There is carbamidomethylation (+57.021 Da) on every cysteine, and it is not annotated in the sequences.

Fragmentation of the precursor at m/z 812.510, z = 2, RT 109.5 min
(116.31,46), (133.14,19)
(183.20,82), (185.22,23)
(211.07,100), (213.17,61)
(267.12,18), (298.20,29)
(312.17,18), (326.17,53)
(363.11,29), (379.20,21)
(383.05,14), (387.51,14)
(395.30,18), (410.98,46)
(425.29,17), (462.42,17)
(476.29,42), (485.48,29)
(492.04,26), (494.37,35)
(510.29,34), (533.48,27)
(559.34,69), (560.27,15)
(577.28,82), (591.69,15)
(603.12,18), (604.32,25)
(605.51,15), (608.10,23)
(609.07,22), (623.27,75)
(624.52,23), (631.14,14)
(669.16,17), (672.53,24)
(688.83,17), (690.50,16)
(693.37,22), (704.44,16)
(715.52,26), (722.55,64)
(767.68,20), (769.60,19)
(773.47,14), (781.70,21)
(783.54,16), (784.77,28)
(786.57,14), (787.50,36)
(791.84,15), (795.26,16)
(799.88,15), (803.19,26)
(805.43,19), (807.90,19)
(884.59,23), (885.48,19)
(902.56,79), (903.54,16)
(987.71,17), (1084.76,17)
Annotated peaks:
185.22	a(2)
211.07	y(2)-H2O
213.17	b(2)
312.17	b(3)
326.17	y(3)
704.44	b(7)-H2O
722.55	b(7)
805.43	y(8)
884.59	y(9)-H2O
902.56	y(9)
903.54	y(9) M+1
1084.76	b(11)
Sequence: VIVPSLLPPPALTPIP, probability 0.99
Theoretical neutral mass: 1623.0011 Da; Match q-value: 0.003; Order taken from the database: V1-I2, P4-L7, P9-A11, L12-T13, P14-P16

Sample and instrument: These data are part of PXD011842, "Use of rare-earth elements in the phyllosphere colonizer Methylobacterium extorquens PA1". Species of origin: Methylorubrum extorquens PA1. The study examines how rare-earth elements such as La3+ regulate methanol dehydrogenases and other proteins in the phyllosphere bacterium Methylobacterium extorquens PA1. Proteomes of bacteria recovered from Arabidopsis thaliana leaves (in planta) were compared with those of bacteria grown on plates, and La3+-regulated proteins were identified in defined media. Conditions of this sample: strain: PA1; material: bacterial cells. Protease for the digest: trypsin. Peptides were fragmented with HCD and the spectra were recorded on Orbitrap Fusion. The fragment scans are low resolution (about ±0.5 m/z).